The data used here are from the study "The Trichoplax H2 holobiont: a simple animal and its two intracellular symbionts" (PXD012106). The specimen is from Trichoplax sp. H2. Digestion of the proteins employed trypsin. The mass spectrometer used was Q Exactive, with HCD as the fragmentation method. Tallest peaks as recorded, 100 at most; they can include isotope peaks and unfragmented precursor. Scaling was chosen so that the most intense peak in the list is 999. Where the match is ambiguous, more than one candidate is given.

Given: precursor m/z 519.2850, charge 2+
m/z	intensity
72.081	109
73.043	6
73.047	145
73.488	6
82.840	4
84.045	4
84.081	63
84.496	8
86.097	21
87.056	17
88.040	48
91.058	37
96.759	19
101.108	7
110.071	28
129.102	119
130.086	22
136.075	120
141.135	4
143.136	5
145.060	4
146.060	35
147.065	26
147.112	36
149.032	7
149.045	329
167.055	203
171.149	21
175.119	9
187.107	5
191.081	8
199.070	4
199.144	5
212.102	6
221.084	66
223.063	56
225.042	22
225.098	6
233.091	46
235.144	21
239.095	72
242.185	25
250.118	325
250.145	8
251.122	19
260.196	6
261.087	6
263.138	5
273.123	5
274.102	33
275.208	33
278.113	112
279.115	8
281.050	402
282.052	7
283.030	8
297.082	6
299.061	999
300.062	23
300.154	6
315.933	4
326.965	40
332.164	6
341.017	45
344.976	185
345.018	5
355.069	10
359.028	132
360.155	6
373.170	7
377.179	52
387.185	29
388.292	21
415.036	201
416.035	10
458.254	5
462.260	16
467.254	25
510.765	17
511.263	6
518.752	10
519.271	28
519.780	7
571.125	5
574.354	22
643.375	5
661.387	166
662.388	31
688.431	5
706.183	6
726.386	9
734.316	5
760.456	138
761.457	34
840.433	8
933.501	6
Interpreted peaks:
147.11: y(1)
275.21: y(2)
388.29: y(3)
574.35: y(5)
661.39: y(6)
760.46: y(7)
462.26: y(8)²⁺
278.11: b(2)
377.18: b(3)
129.10: y(1)-H2O
130.09: y(1)-NH3
643.38: y(6)-H2O
261.09: b(2)-NH3
360.16: b(3)-NH3
87.06: a(1)
250.12: a(2)
510.77: prec-NH3²⁺
274.10: internal SGE
300.15: internal GEL
373.17: internal VSGE
387.19: internal SGEL
72.08: immonium V
84.05: immonium E-H2O
84.08: immonium K-NH3
86.10: immonium L/I
101.11: immonium K
136.08: immonium Y
251.12: a(2) 13C
279.12: b(2) 13C
511.26: prec-NH3²⁺ 13C
662.39: y(6) 13C
761.46: y(7) 13C
Putative peptide: NYVSGELKK
Certainty: confident, 99%
Also possible: -
Modified residues: none
Chemical formula: C46H76N12O15
Calculated mass: 1036.5553 Da
Precursor error: +0.1 ppm
Bond coverage: 7 of 8
Protein: Pyruvate dehydrogenase E1 component subunit alpha (TRIADDRAFT_63947, B3RY46)
Residues: 341-349